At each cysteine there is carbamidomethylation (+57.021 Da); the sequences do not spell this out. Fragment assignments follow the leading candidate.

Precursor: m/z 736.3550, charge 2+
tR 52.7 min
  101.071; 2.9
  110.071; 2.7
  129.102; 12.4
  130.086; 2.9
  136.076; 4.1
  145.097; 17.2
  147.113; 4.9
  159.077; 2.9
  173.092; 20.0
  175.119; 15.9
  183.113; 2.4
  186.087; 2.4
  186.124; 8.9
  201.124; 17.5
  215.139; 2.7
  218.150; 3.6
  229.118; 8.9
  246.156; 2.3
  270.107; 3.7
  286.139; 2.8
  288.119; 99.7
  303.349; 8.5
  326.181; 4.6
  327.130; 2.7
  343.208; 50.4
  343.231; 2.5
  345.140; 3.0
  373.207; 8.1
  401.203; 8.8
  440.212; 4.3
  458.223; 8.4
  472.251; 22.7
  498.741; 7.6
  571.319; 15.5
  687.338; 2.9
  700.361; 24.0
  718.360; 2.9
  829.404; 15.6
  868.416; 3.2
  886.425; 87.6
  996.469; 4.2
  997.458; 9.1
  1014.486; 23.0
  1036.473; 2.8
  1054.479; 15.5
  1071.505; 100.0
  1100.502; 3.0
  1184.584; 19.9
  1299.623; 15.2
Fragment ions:
175.119 y_1 +R
246.156 y_2 +A
343.208 y_3 +P
472.251 y_4 +E
571.319 y_5 +V
700.361 y_6 +E
829.404 y_7 +E
886.425 y_8 +G
1014.486 y_9 +Q
1071.505 y_10 +G
1184.584 y_11 +I
1299.623 y_12 +D
173.092 b_2 +TA
288.119 b_3 +D
401.203 b_4 +I
458.223 b_5 +G
326.181 y_3-NH3
868.416 y_8-H2O
996.469 y_9-H2O
997.458 y_9-NH3
498.741 y_9-H2O(2+)
1054.479 y_10-NH3
270.107 b_3-H2O
440.212 b_5-H2O
145.097 a_2
373.207 a_4
186.087 internal GQ
201.124 internal DI-CO
229.118 internal DI
286.139 internal DIG
101.071 immonium Q
Candidates:
* TADIGQGEEVEPAR (about even)
* TADLGQGEEVEPAR (about even)
Leucine and isoleucine cannot be told apart here.
Neutral mass: 1470.695 Da

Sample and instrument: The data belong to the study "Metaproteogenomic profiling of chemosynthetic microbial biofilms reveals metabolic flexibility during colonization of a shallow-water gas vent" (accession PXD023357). Conditions of this sample: organism: microbial mat metagenome (Epsilon- and Gammaproteobacteria); material: filamentous microbial biofilm; setting: shallow-water marine gas vent, about 3 m depth; extract: total protein, Laemmli buffer and urea, in-gel trypsin digest; method: label-free nanoLC-MS/MS, C18, Q Exactive HF, data-dependent acquisition. The protease here was trypsin.